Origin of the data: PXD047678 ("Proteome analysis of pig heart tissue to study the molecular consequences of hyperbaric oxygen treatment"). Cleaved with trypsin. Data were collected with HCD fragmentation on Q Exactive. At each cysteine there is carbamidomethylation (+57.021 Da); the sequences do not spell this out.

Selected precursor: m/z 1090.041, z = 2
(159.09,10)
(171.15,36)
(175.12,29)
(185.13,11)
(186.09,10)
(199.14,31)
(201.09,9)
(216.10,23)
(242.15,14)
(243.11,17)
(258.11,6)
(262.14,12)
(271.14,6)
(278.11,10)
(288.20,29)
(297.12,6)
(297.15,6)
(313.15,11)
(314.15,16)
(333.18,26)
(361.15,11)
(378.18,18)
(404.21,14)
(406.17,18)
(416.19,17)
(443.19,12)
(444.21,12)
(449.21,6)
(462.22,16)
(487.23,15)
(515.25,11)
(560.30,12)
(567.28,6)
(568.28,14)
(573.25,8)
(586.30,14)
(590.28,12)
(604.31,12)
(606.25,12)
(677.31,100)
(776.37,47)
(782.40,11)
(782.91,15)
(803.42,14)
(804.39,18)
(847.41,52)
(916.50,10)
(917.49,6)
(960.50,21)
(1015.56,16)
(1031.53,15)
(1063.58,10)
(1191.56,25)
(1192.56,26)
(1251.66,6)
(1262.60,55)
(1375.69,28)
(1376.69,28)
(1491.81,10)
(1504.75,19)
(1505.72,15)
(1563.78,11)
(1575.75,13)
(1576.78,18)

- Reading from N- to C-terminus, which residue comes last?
  Lysine, K.

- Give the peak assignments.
  262.14: y2 +DK | 333.18: y3 +A | 462.22: y4 +E | 590.28: y5 +Q | 677.31: y6 +S | 776.37: y7 +V | 847.41: y8 +A | 960.50: y9 +L | 1031.53: y10 +A | 1191.56: y11 +C | 1262.60: y12 +A | 1375.69: y13 +I | 1575.75: y15 +AE | 199.14: b2 +VV | 604.31: b7 | 804.39: b9 +AE | 444.21: y4-H2O | 573.25: y5-NH3 | 515.25: b6-H2O | 586.30: b7-H2O | 171.15: a2 | 185.13: int. IA | 186.09: int. GGA | 201.09: int. AE | 216.10: int. SQ | 243.11: int. GGGA | 258.11: int. QE | 278.11: int. YGG | 416.19: int. IACA | 1192.56: y11 13C | 1376.69: y13 13C

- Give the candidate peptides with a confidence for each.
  {"VVYGGGAAEIACALAVSQEADK": "99%"}

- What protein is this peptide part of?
  T-complex protein 1 subunit epsilon (A0A8D1CTH2), residues 443 to 464; it is shared, with other genes numbering 8.

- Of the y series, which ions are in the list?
  y2, y3, y4, y5, y6, y7, y8, y9, y10, y11, y12, y13 and y15.

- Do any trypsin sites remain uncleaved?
  Zero.

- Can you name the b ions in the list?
  b2, b7 and b9.